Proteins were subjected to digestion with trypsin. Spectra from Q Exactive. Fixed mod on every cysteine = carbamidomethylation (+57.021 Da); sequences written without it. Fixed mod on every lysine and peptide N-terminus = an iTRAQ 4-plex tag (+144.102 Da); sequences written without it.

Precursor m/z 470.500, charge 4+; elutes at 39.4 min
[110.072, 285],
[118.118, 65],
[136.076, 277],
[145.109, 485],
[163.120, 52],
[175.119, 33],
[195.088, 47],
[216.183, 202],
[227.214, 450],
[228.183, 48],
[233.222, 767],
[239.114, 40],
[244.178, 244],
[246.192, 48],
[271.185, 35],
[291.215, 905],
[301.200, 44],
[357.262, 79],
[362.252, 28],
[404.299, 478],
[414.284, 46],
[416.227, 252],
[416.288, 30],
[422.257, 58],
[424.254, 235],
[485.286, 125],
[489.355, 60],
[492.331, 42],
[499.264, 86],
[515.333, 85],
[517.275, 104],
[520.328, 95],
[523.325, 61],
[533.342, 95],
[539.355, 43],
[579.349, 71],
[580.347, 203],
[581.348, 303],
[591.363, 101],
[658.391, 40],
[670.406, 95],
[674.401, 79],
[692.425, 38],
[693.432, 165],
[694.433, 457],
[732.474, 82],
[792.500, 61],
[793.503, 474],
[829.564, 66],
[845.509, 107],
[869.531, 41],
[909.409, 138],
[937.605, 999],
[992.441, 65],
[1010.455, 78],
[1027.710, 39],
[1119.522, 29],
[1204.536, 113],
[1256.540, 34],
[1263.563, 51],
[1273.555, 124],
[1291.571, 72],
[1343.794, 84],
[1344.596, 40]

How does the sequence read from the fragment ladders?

Neutral mass 1877.971 Da (precursor m/z 470.500, 4+).

For the y series, read from the C-terminus and start from water plus a proton (19.018):
y1 291.215: +272.197 = K(+144.10)
y2 404.299: +113.084 = L/I
y 732.474: +328.175 = unidentified residues
y 869.531: +137.057 = H
Beyond the last y ion, up to the whole peptide (MH+): 1009.45 = unidentified residues

b ions in order from the N-terminus, measured from a proton (1.007):
b1 244.178: +243.171 = V with the terminal +144.10
b2 301.200: +57.022 = G
b3 416.227: +115.027 = D
b4 517.275: +101.048 = T
b 909.409: +392.134 = unidentified residues
b 1010.455: +101.046 = T
b 1204.536: +194.081 = a gap that may be G + H (this step gives no order)
b 1291.571: +87.035 = S

Given the precursor mass, the b ion at 1204.536 and the y ion at 732.474 break bonds that are 57.02 apart: G
Given the precursor mass, the b ion at 1291.571 and the y ion at 404.299 break bonds that are 184.12 apart: a gap that may be A + L/I (this step gives no order)

These steps get as far as VGDT<392.134>THGS<184.12>LK, leaving the gaps open. L stands for leucine or isoleucine, which have the same mass.

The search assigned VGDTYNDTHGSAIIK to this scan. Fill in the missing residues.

- YND: calculated 392.133, observed 392.134
- AI: calculated 184.121, observed 184.12
Calculated mass 1877.973 Da; observed 1877.971 Da.

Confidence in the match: firm
Marked peaks: y1+ = 291.215, y2+ = 404.299, y6+ = 732.474, y7+ = 869.531, b1+ = 244.178, b2+ = 301.200, b3+ = 416.227, b4+ = 517.275, b7+ = 909.409, b8+ = 1010.455, b10+ = 1204.536, b11+ = 1291.571, b4-H2O+ = 499.264, b8-H2O+ = 992.441, b11-H2O+ = 1273.555, b12-H2O+ = 1344.596, a1+ = 216.183, H immonium = 110.072, Y immonium = 136.076, whole tag = 145.109
Likely co-fragmented peptide: VLYAM(ox)HELK [z=3] - b2+ = 357.262, b3+ = 520.328, y3+ = 533.342, b4+ = 591.363, y4+ = 670.406